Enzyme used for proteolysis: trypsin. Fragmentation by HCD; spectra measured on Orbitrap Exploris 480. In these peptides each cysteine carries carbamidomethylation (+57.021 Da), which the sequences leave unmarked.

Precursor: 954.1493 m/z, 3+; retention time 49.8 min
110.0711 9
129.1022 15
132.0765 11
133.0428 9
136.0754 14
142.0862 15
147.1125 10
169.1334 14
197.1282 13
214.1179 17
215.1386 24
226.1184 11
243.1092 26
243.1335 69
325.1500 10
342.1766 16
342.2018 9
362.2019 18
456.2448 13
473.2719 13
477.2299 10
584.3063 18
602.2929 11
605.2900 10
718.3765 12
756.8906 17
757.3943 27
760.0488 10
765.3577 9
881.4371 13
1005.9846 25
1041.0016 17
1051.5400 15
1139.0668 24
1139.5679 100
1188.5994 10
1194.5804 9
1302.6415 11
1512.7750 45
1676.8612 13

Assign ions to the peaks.
* 147.1125 = y1
* 362.2019 = y3
* 477.2299 = y4
* 605.2900 = y5
* 718.3765 = y6
* 881.4371 = y7
* 1051.5400 = y9
* 1188.5994 = y10
* 1302.6415 = y11
* 1512.7750 = y13
* 756.8906 = y13++
* 1041.0016 = y18++
* 1139.0668 = y20++
* 243.1335 = b2
* 342.2018 = b3
* 456.2448 = b4
* 584.3063 = b5
* 129.1022 = y1-H2O
* 1194.5804 = y21-NH3++
* 215.1386 = a2
* 169.1334 = internal-PV-CO
* 197.1282 = internal-PV
* 214.1179 = internal-VN
* 226.1184 = internal-QP
* 243.1092 = internal-NQ
* 342.1766 = internal-VNQ
* 602.2929 = internal-PVAGNY
* 110.0711 = immonium H
* 136.0754 = immonium Y
* 757.3943 = y13++ isotope

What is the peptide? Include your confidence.
LEVNQPVAGNYYPINHGIYLQDSQK 99%

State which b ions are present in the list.
b2, b3, b4 and b5.

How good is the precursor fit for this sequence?
The calculated m/z equals 954.1470; accordingly, the error equals +2.4 ppm.